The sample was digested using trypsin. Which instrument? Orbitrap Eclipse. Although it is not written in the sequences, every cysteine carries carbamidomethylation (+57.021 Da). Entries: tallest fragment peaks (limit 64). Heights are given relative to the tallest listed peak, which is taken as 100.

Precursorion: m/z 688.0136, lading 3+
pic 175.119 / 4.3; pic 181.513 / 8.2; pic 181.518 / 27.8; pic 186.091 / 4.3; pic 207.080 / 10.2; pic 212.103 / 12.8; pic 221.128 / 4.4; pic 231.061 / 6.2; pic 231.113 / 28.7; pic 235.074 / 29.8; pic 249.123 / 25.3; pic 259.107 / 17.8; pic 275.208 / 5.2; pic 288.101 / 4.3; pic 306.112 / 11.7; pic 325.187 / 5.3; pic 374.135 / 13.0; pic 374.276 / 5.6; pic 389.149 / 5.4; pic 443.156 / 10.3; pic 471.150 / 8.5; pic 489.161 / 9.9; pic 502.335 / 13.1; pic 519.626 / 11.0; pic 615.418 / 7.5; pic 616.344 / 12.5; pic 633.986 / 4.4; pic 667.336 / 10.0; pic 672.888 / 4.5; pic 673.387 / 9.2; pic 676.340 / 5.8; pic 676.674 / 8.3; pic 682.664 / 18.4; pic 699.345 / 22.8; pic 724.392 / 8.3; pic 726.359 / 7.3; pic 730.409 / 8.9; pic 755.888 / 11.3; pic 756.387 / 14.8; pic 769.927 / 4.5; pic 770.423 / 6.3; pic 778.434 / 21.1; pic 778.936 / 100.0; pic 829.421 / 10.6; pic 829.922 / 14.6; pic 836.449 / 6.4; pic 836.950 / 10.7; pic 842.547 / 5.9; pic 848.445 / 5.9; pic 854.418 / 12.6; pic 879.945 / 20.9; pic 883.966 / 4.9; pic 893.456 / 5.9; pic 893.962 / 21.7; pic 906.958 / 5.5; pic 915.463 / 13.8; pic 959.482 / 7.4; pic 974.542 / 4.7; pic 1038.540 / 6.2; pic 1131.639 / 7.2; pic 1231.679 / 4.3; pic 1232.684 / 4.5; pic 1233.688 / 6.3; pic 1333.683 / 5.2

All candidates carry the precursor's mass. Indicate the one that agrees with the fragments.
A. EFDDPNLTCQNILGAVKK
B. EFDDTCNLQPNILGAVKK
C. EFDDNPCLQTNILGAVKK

Candidate A, EFDDPNLTCQNILGAVKK. Match counts for b and y ions: 10 for A, 7 for B and 8 for C.

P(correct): 99%
Fragment matches: 249.123 = a2, 259.107 = b2-H2O, 275.208 = y2, 325.187 = int(PNL), 374.135 = b3-H2O, 374.276 = y3, 489.161 = b4-H2O, 502.335 = y5, 615.418 = y6, 616.344 = y11++, 672.888 = y12++, 769.927 = y14-NH3++, 770.423 = y14-NH3++ isotope, 778.434 = y14++, 842.547 = y8, 893.456 = y16++, 1231.679 = y11, 1232.684 = y11 isotope, 1233.688 = y11 2nd isotope